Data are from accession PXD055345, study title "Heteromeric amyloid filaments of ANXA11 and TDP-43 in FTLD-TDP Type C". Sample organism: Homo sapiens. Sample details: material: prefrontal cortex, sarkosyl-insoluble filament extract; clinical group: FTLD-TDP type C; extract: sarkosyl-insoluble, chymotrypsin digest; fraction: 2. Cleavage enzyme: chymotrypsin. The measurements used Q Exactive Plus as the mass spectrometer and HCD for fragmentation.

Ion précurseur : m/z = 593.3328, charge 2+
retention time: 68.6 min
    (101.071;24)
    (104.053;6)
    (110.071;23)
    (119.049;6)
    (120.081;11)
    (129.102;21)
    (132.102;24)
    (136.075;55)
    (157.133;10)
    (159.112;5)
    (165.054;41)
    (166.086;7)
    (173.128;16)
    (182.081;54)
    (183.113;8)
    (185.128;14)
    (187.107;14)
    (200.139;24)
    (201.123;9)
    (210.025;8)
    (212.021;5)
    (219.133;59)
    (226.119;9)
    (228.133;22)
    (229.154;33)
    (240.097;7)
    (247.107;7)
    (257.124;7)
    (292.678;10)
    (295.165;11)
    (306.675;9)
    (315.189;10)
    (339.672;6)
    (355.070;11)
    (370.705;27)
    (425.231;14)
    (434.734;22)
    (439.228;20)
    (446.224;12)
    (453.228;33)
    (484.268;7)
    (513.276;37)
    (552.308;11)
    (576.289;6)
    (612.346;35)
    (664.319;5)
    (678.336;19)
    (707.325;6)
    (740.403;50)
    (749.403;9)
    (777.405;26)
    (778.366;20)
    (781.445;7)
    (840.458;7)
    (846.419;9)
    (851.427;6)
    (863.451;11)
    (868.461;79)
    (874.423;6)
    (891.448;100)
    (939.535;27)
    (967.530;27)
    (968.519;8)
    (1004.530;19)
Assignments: y1 +L 132.102 | y2 +S 219.133 | b5 513.276 | b6 +V 612.346 | b6^2 306.675 | b7 +Q 740.403 | b7^2 370.705 | b8 +Q 868.461 | b8^2 434.734 | b9 +V 967.530 | b9^2 484.268 | y2-H2O 201.123 | b8-NH3 851.427 | a9 939.535 | Imm-Q 101.071
Plausible peptides:
* ARGIDVQQVSL	strong, 95%
PTMs: none | Formula: C50H88N16O17 | Calculated mass: 1184.6513 Da | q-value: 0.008 | Order taken from the database: A1-D5